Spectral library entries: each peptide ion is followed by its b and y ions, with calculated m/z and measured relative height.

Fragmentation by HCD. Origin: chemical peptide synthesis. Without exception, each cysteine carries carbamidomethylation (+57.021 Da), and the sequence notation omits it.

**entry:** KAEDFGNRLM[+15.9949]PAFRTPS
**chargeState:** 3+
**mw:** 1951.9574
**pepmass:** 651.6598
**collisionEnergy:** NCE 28
peak,m/z,Height,ion
1,106.05,29,y_1
2,200.14,131,b_2
3,203.10,134,y_2
4,329.18,92,b_3
5,388.21,360,y_7 2+
6,444.21,182,b_4
7,459.73,30,b_8 2+
8,518.27,46,y_9 2+
9,589.78,171,b_10 2+
10,591.28,44,b_5
11,681.85,245,y_12 2+
12,755.39,655,y_13 2+
13,775.41,394,y_7
14,812.90,389,y_14 2+
15,825.41,40,b_14 2+
16,877.42,894,y_15 2+
17,912.94,999,y_16 2+
18,918.44,72,b_8
END

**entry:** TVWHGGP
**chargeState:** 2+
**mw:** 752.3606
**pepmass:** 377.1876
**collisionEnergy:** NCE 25
peak,m/z,Height,ion
1,116.07,120,y_1
2,173.09,29,y_2
3,201.12,311,b_2
4,230.11,18,y_3
5,326.66,82,y_6 2+
6,367.17,193,y_4
7,524.26,9,b_4
8,553.25,999,y_5
9,581.28,7,b_5
10,638.30,51,b_6
11,652.32,145,y_6
END

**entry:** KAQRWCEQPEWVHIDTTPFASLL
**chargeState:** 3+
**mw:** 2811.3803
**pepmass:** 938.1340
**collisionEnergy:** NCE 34
peak,m/z,Height,ion
1,110.07,999,imm H
2,132.10,315,y_1
3,200.14,78,b_2
4,245.19,792,y_2
5,332.22,146,y_3
6,480.23,129,b_7 2+
7,544.26,491,b_8 2+
8,592.79,84,b_9 2+
9,657.31,216,b_10 2+
10,670.38,88,b_5
11,750.35,292,b_11 2+
12,799.88,465,b_12 2+
13,830.41,86,b_6
14,868.41,760,b_13 2+
15,924.95,342,b_14 2+
16,959.45,228,b_7
17,982.47,498,b_15 2+
18,1032.99,176,b_16 2+
19,1083.51,528,b_17 2+
20,1087.51,380,b_8
21,1241.09,88,b_20 2+
22,1313.61,120,b_10
END

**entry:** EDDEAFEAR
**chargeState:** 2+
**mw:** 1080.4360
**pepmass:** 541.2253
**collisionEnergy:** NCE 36
peak,m/z,Height,ion
1,175.12,283,y_1
2,245.08,426,b_2
3,246.16,770,y_2
4,261.64,23,y_4 2+
5,297.16,7,y_5 2+
6,360.10,81,b_3
7,375.20,450,y_3
8,419.19,7,y_7 2+
9,489.15,10,b_4
10,522.27,918,y_4
11,593.30,999,y_5
12,722.35,297,y_6
13,837.37,356,y_7
14,952.40,122,y_8
END

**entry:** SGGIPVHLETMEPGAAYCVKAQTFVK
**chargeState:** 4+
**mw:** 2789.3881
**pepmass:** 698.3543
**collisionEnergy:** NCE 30
peak,m/z,Height,ion
1,145.06,130,b_2
2,147.11,145,y_1
3,197.13,25,y_3 2+
4,202.08,313,b_3
5,246.18,83,y_2
6,315.17,153,b_4
7,393.25,37,y_3
8,411.25,14,y_7 2+
9,412.22,6,b_5
10,494.30,47,y_4
11,496.26,11,b_10 2+
12,513.94,458,y_14 3+
13,540.80,52,y_9 2+
14,561.78,10,b_11 2+
15,622.33,132,y_10 2+
16,626.31,12,b_12 2+
17,634.31,37,y_17 3+
18,648.35,43,b_7
19,657.85,97,y_11 2+
20,693.39,219,y_6
21,703.34,11,b_14 2+
22,721.88,256,y_13 2+
23,760.71,178,y_20 3+
24,766.37,29,b_22 3+
25,770.40,999,y_14 2+
26,793.73,11,y_21 3+
27,821.49,127,y_7
28,826.08,326,y_22 3+
29,834.92,60,y_15 2+
30,882.79,23,y_24 3+
31,890.47,75,b_9
32,900.44,47,y_16 2+
33,901.79,22,y_25 3+
34,920.56,89,y_8
35,950.97,35,y_17 2+
36,991.52,106,b_10
37,1015.49,69,y_18 2+
38,1072.03,36,y_19 2+
39,1080.59,127,y_9
40,1122.56,61,b_11
41,1140.56,31,y_20 2+
42,1243.65,68,y_10
43,1251.60,93,b_12
44,1314.69,35,y_11
45,1442.75,13,y_13
46,1539.80,36,y_14
END

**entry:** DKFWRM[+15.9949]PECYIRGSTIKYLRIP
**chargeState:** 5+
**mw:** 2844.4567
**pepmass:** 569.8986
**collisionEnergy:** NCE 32
peak,m/z,Height,ion
1,116.07,216,y_1
2,229.15,29,y_2
3,244.13,117,b_2
4,245.13,23,b_5 3+
5,331.21,106,y_5 2+
6,367.19,20,b_5 2+
7,385.26,138,y_3
8,391.20,68,b_3
9,395.25,162,y_6 2+
10,440.71,12,b_6 2+
11,498.34,492,y_4
12,577.28,22,b_4
13,580.66,21,y_14 3+
14,614.95,25,b_14 3+
15,648.63,86,b_15 3+
16,656.02,94,y_16 3+
17,661.40,999,y_5
18,733.38,17,b_5
19,757.07,21,y_18 3+
20,789.50,165,y_6
21,870.48,43,y_14 2+
22,972.45,99,b_15 2+
END

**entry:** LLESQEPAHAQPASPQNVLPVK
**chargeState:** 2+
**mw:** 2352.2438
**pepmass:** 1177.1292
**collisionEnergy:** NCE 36
peak,m/z,Height,ion
1,147.11,353,y_1
2,227.18,243,b_2
3,246.18,134,y_2
4,343.23,999,y_3
5,356.22,108,b_3
6,443.25,38,b_4
7,456.32,310,y_4
8,555.39,58,y_5
9,571.31,43,b_5
10,669.43,47,y_6
11,700.35,80,b_6
12,868.44,40,b_8
13,894.54,133,y_8
14,981.57,71,y_9
15,1005.50,219,b_9
16,1076.54,260,b_10
17,1149.66,251,y_11
18,1204.60,459,b_11
19,1277.72,27,y_12
20,1348.76,57,y_13
21,1372.69,104,b_13
22,1459.72,138,b_14
23,1653.91,61,y_16
END

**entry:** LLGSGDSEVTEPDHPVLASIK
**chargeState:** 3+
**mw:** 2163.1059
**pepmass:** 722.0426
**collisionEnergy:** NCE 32
peak,m/z,Height,ion
1,147.11,434,y_1
2,227.18,729,b_2
3,260.20,121,y_2
4,284.20,175,b_3
5,347.23,185,y_3
6,418.27,185,y_4
7,531.35,114,y_5
8,538.81,334,y_10 2+
9,630.31,96,b_7
10,653.85,238,y_12 2+
11,703.39,323,y_13 2+
12,727.47,522,y_7
13,767.91,88,y_14 2+
14,811.43,298,y_15 2+
15,864.53,201,y_8
16,868.94,136,y_16 2+
17,897.45,256,y_17 2+
18,940.97,160,y_18 2+
19,969.48,759,y_19 2+
20,1026.02,117,y_20 2+
21,1076.61,999,y_10
22,1205.65,223,y_11
23,1306.70,456,y_12
24,1405.77,159,y_13
END

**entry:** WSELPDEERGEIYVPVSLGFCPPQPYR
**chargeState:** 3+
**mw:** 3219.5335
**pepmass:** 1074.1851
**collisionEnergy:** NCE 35
peak,m/z,Height,ion
1,175.12,148,y_1
2,274.12,165,b_2
3,330.68,43,y_5 2+
4,403.16,322,b_3
5,435.24,337,y_3
6,459.22,48,y_7 2+
7,516.25,136,b_4
8,563.29,39,y_4
9,660.35,181,y_5
10,664.79,63,b_11 2+
11,721.33,56,b_12 2+
12,757.40,996,y_6
13,759.38,73,y_13 2+
14,802.86,42,b_13 2+
15,852.40,56,b_14 2+
16,917.43,409,y_7
17,1064.50,269,y_8
18,1118.07,35,y_19 2+
19,1121.52,792,y_9
20,1142.51,39,b_9
21,1182.59,46,y_20 2+
22,1234.60,221,y_10
23,1247.12,76,y_21 2+
24,1304.63,35,y_22 2+
25,1321.64,461,y_11
26,1328.58,125,b_11
27,1353.16,347,y_23 2+
28,1409.70,59,y_24 2+
29,1420.70,98,y_12
30,1441.66,120,b_12
31,1517.73,999,y_26 2+
32,1517.76,999,y_13
33,1604.72,170,b_13
34,1616.83,36,y_14
35,1703.79,213,b_14
END